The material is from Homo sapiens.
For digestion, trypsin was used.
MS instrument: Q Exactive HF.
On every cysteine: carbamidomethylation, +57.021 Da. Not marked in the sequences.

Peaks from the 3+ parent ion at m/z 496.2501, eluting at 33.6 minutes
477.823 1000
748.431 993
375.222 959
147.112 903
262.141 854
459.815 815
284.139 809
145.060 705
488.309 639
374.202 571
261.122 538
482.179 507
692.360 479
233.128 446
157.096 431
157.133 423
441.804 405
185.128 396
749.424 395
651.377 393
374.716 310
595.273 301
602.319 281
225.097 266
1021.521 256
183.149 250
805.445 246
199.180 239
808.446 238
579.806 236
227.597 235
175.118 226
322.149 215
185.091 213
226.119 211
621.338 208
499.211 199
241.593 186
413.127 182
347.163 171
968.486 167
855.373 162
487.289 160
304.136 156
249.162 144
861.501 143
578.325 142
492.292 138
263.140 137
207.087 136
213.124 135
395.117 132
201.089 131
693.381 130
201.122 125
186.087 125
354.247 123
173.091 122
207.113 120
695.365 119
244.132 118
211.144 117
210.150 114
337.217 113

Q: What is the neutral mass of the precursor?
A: 1485.728 Da. Working: subtract the proton mass 1.00728 from the m/z, then multiply by 3.

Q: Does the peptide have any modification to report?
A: The answer is no.

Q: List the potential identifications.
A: GSPSHCLPYLLDK
Certainty: high
Other candidates: none

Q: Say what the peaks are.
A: 145.060 (b2); 147.112 (y1); 244.132 (y2-H2O); 262.141 (y2); 322.149 (int. PSH); 374.716 (y6++); 375.222 (y3); 482.179 (int. PSHC); 487.289 (int. LPYL); 488.309 (y4); 579.806 (y9++); 602.319 (int. PYLLD); 651.377 (y5); 748.431 (y6); 861.501 (y7); 1021.521 (y8)

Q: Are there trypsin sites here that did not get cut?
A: Missed cleavages: none.

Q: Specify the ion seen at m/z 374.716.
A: m/z 374.716 = y6++; the last 6 residues (PYLLDK), charge 2+.

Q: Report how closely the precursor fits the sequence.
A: The expected m/z is 496.2501, making the error -0.1 ppm.